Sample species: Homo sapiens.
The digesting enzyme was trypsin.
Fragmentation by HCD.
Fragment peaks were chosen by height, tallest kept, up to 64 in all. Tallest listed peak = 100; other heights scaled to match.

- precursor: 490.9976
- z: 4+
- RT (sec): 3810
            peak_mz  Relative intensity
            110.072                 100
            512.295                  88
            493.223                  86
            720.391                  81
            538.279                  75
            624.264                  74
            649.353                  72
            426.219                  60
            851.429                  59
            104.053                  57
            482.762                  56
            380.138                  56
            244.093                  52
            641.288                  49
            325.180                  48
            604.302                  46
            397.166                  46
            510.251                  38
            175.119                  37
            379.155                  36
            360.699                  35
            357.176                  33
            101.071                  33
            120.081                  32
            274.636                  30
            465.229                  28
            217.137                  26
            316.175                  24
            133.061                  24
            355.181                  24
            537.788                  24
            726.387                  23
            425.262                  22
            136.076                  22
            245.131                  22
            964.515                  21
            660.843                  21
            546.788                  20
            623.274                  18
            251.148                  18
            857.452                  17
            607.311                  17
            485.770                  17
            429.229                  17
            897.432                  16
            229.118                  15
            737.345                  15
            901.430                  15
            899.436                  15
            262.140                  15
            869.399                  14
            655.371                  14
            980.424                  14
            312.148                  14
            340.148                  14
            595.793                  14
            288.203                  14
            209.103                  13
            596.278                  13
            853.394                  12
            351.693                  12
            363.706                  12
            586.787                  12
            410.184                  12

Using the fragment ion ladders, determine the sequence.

At charge 4+, a precursor m/z of 490.9976 gives a neutral mass of 1959.961 Da.

y series read C-terminus first; origin at water plus a proton (19.018):
y1 175.119: +156.101 = R
y2 288.203: +113.084 = L/I
y3 425.262: +137.059 = H
y4 512.295: +87.033 = S
y5 649.353: +137.058 = H
y6 720.391: +71.038 = A
y7 851.429: +131.038 = M
y8 964.515: +113.086 = L/I
The whole peptide (MH+) lies 996.45 above the last y ion, matching residues left unassigned

b ladder from the N-terminus, baseline proton = 1.007:
b? 397.166: +396.159 = residues left unassigned
b? 510.251: +113.085 = L/I
b? 641.288: +131.037 = M
b? 869.399: +228.111 = a gap that could be D + L/I, or E + V, or M + P

b 869.399 plus y 964.515 differs from the neutral mass plus two protons by 128.06 = Q

From these steps alone: {396.159}LM{228.111}QLMAHSHLR. Any L could be I.

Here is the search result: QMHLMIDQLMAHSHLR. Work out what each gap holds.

QMH weighs 396.158, for the gap of 396.159.
ID weighs 228.111, for the gap of 228.111.
The whole peptide comes to 1959.959 Da, against 1959.961 measured.

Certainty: 99%
Peak assignments: 101.071 (a1) | 104.053 (Imm-M) | 110.072 (Imm-H) | 175.119 (y1) | 209.103 (internal AH) | 217.137 (internal LM-CO) | 229.118 (internal ID) | 244.093 (internal DQ) | 245.131 (internal LM) | 251.148 (internal HL) | 288.203 (y2) | 316.175 (y5-H2O++) | 325.180 (y5++) | 351.693 (y6-H2O++) | 357.176 (internal IDQ) | 360.699 (y6++) | 379.155 (b3-H2O) | 380.138 (b3-NH3) | 397.166 (b3) | 425.262 (y3) | 426.219 (y7++) | 482.762 (y8++) | 493.223 (b4-NH3) | 510.251 (b4) | 512.295 (y4) | 537.788 (y9-H2O++) | 538.279 (y9-NH3++) | 546.788 (y9++) | 595.793 (y10-NH3++) | 604.302 (y10++) | 623.274 (b5-H2O) | 624.264 (b5-NH3) | 641.288 (b5) | 649.353 (y5) | 660.843 (y11++) | 720.391 (y6) | 737.345 (b6-NH3) | 851.429 (y7) | 869.399 (b7) | 964.515 (y8) | 980.424 (b8-NH3)